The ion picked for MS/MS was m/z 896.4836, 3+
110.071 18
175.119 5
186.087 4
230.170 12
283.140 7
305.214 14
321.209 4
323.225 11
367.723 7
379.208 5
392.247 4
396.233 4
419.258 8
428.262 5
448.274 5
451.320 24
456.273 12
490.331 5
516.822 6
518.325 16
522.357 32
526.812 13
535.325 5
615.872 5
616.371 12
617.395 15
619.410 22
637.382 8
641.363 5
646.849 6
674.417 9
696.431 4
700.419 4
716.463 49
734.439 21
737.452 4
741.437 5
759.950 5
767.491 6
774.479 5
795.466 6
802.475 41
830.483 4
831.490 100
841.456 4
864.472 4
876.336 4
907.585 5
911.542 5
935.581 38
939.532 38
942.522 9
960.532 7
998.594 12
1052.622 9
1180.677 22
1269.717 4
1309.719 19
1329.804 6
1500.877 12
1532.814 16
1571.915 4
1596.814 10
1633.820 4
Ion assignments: 451.320 (y1); 522.357 (y2); 637.382 (y3); 734.439 (y4); 367.723 (y4++); 831.490 (y5); 960.532 (y6); 419.258 (b1); 518.325 (b2); 617.395 (b3); 674.417 (b4); 802.475 (b5); 939.532 (b6); 1052.622 (b7); 526.812 (b7++); 1180.677 (b8); 1309.719 (b9); 942.522 (y6-H2O); 646.849 (b9-NH3++); 1596.814 (b12-H2O); 490.331 (a2); 774.479 (a5); 911.542 (a6); 186.087 (GQ internal); 379.208 (QHL internal); 110.071 (imm(H)); 305.214 (intact tag)
Best candidate: (+304.21)-NVVGQHLQEM(+15.99)GTIEPPDAK(+304.21)
Conf.: very strong, 99%
Mods: a TMTpro tag on the N-terminus, oxidation on M10 and a TMTpro tag on K19 | Chemical formula: C104[13C]14H193N27[15N]4O37S | Precursor mass error: +1.6 ppm | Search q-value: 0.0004 | Organism: Mus musculus | Precursor neutral mass: 2686.429 Da | Residues whose order the peaks leave open: M10-I13

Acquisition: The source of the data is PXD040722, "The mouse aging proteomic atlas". Sample from Mus musculus. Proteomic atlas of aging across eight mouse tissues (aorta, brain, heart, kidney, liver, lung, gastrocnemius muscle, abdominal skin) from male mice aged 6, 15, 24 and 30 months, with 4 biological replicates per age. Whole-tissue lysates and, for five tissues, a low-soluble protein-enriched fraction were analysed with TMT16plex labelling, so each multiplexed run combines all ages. The sample: strain: C57BL/6J; genotype: wild type; mixed in run: ages 6, 15, 24 and 30 months. Proteolysis was carried out with trypsin. Measured on Orbitrap Fusion Lumos.